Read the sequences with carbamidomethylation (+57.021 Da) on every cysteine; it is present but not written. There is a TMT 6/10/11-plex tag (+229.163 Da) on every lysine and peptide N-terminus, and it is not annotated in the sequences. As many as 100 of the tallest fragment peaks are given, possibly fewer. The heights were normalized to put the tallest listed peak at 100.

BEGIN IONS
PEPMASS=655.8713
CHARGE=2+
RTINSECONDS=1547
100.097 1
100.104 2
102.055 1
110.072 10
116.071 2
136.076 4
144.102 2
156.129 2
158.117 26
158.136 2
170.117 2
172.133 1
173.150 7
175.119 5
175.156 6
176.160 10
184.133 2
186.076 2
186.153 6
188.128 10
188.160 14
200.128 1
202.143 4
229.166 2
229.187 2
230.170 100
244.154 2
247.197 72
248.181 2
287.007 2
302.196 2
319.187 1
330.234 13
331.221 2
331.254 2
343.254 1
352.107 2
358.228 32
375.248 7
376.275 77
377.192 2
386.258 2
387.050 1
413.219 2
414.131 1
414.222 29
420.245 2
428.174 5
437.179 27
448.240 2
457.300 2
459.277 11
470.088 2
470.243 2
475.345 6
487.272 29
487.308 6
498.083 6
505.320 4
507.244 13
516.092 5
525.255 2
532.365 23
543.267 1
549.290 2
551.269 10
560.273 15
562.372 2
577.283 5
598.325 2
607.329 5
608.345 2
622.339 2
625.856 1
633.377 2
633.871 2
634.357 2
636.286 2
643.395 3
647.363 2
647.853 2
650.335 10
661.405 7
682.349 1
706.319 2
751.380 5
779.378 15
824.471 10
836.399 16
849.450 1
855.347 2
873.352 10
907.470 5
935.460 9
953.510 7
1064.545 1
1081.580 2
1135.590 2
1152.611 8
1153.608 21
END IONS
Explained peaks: 376.28 [y1 +K] | 475.35 [y2 +V] | 532.37 [y3 +G] | 661.41 [y4 +E] | 824.47 [y5 +Y] | 953.51 [y6 +E] | 358.23 [b1 +Q] | 487.27 [b2 +E] | 650.34 [b3 +Y] | 779.38 [b4 +E] | 836.40 [b5 +G] | 935.46 [b6 +V] | 643.40 [y4-H2O] | 470.24 [b2-NH3] | 330.23 [a1] | 459.28 [a2] | 622.34 [a3] | 751.38 [a4] | 907.47 [a6] | 647.36 [prec-NH3++] | 102.06 [E immonium] | 136.08 [Y immonium] | 230.17 [tag ion]
Best candidate: QEYEGVK (high)
Modifications: only the fixed ones
Chemical formula: C53[13C]8H97N11[15N]2O18
Calculated mass: 1309.7284 Da
Precursor mass error: -0.2 ppm
Observed mass: 1309.728 Da

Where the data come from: Derived from Mus musculus. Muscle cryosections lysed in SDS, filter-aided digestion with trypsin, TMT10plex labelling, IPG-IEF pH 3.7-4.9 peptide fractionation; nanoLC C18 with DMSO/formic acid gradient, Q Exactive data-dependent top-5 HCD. Recorded for this sample: strain: C57BL/6 background; material: tibialis anterior muscle; health: mixed: healthy and Duchenne muscular dystrophy models; multiplexed genotypes: wild type, mdx, mdx52 (3 mice each); fraction: IEF fraction 53. The peptides come from proteins digested with trypsin. Instrument: Q Exactive; fragmentation: HCD.